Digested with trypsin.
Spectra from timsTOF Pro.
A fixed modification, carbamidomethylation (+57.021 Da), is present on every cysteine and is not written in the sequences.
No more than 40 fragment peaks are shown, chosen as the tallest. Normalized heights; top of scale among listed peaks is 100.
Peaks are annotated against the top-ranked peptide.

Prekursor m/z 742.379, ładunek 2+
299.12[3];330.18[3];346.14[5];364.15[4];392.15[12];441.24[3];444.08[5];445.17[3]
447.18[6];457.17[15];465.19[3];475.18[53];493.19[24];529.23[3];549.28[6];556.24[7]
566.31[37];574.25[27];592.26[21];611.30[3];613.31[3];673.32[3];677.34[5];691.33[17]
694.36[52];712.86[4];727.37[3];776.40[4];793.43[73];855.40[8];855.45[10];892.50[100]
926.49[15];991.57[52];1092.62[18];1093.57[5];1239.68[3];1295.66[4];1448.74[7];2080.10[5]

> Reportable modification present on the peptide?
Negative.

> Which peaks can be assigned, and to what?
566.31 = y4; 694.36 = y5 +Q; 793.43 = y6 +V; 892.50 = y7 +V; 991.57 = y8 +V; 1092.62 = y9 +T; 1239.68 = y10 +F; 392.15 = b3 +EDF; 493.19 = b4 +T; 592.26 = b5 +V; 691.33 = b6 +V; 549.28 = y4-17; 677.34 = y5-17; 776.40 = y6-17; 475.18 = b4-18; 574.25 = b5-18; 673.32 = b6-18; 364.15 = a3

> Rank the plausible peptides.
EDFTVVVQPFFR (99%)